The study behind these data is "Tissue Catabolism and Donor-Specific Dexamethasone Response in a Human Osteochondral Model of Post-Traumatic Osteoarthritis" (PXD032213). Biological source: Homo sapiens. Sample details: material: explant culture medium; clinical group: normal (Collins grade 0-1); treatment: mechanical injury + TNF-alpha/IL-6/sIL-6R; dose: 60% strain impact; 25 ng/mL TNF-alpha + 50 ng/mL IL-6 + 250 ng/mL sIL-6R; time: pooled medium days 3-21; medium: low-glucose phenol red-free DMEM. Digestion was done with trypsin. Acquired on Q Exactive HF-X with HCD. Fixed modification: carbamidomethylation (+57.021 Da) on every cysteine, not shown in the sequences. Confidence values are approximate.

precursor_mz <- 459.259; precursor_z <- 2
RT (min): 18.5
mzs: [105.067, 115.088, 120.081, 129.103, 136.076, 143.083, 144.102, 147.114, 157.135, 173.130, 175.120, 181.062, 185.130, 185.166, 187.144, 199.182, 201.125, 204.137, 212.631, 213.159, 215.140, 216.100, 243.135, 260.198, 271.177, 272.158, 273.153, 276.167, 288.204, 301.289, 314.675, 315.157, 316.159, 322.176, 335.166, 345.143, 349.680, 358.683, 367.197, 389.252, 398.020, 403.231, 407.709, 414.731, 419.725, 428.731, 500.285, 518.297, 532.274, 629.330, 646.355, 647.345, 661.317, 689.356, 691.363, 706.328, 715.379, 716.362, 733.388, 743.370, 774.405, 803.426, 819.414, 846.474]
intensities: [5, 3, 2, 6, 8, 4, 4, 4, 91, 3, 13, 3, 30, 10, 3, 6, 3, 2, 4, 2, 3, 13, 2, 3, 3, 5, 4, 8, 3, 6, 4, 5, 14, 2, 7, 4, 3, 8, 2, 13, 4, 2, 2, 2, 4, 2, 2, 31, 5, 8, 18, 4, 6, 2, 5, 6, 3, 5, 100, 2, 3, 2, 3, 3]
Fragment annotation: 175.120: y1 +R; 276.167: y2 +T; 389.252: y3 +I; 518.297: y4 +E; 646.355: y5 +Q; 733.388: y6 +S; 367.197: y6^2; 846.474: y7 +L; 185.130: b2 +AL; 500.285: y4-H2O; 629.330: y5-NH3; 314.675: y5-H2O^2; 715.379: y6-H2O; 716.362: y6-NH3; 358.683: y6-NH3^2; 414.731: y7-H2O^2; 157.135: a2; 173.130: int(LS-CO); 187.144: int(IT-CO); 201.125: int(LS); 215.140: int(IT); 216.100: int(SQ); 243.135: int(EI); 345.143: int(SQE)
Best hit: ALSQEITR - high
PTMs: none
Formula: C38H68N12O14
Monoisotopic mass: 916.4978 Da
Explained intensity: 69%
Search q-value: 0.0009
From protein: Cytokine-like protein 1 (CYTL1, Q9NRR1)
Location: 33-40
Order not shown by the fragments: none